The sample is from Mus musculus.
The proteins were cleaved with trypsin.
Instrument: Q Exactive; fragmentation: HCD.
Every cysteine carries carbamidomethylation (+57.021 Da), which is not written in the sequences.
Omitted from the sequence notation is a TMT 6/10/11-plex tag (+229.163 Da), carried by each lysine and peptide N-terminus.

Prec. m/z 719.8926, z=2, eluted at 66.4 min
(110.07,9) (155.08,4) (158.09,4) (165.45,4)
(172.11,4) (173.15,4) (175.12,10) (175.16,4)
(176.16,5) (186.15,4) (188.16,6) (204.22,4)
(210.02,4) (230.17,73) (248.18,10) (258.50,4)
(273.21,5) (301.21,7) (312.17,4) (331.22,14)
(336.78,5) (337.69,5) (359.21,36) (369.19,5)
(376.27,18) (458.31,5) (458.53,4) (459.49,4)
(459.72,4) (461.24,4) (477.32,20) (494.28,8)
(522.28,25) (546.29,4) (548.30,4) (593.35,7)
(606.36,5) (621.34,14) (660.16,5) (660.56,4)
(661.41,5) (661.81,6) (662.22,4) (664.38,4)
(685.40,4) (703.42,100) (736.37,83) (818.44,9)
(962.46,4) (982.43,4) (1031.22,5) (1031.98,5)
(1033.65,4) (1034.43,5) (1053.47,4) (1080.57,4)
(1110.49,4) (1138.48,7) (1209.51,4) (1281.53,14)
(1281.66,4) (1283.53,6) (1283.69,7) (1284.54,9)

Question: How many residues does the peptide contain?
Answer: Residues: 8.

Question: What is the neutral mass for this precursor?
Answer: Taking the proton mass 1.00728 off the m/z and then multiplying by 2 gives 1437.771 Da.

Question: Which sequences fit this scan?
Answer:
  EYVDPETK	99%

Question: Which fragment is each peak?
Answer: {"376.27": "y1", "477.32": "y2", "606.36": "y3", "703.42": "y4", "818.44": "y5", "1080.57": "y7", "359.21": "b1", "522.28": "b2", "621.34": "b3", "736.37": "b4", "962.46": "b6", "685.40": "y4-H2O", "331.22": "a1", "494.28": "a2", "593.35": "a3", "230.17": "intact tag"}

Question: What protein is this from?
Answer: Casein kinase I isoform gamma-1 (Csnk1g1, Q8BTH8), residues 193 to 200.

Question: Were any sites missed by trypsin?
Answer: It has none.